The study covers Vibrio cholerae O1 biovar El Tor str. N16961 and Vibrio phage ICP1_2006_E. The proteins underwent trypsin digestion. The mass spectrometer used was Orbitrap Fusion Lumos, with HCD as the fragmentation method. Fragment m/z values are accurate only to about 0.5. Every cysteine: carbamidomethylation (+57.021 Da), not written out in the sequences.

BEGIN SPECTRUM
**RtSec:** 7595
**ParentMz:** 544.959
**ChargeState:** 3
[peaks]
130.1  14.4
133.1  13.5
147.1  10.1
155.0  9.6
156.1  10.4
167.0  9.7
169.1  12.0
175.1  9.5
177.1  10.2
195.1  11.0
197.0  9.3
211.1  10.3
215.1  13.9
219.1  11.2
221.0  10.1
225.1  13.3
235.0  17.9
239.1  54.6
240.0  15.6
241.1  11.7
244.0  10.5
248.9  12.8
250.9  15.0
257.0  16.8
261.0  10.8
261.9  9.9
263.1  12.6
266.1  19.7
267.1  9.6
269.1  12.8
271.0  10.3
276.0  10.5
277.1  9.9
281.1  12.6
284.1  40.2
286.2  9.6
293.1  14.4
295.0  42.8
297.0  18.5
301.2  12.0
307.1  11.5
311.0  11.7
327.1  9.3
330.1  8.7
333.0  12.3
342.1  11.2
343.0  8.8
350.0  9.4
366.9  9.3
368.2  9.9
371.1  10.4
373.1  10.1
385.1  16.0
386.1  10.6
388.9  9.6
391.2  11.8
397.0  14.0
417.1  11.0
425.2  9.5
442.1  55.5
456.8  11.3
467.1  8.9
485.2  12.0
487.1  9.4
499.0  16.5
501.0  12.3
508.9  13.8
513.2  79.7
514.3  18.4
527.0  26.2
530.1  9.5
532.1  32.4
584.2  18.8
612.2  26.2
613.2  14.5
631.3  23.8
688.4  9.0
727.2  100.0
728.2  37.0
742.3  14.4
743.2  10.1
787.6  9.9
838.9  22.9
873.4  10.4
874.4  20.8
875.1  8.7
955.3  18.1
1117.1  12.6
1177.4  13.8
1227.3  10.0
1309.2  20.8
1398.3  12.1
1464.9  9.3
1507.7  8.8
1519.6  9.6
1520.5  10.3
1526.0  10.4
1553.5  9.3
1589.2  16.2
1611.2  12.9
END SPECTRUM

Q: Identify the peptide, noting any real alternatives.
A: RLGDAVDFQVFTHK (99%)

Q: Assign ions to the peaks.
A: b7 at 727.2, b5 at 513.2, b4 at 442.1, y2 at 284.1, b7 M+1 at 728.2, y4 at 532.1, b6 at 612.2, y5 at 631.3, b8 at 874.4, y2-H2O at 266.1, b5 M+1 at 514.3, b5++ at 257.0, y3 at 385.1, y6-NH3 at 742.3, a5 at 485.2, y1 at 147.1, b4-NH3 at 425.2, b3 at 327.1

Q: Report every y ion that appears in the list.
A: y1, y2, y3, y4 and y5.

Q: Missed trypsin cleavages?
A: 1 (after R1).

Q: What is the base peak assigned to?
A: m/z 727.2 corresponds to b7, i.e. the first 7 residues (RLGDAVD), charge 1+.

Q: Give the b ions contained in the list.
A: b3, b4, b5, b6, b7 and b8.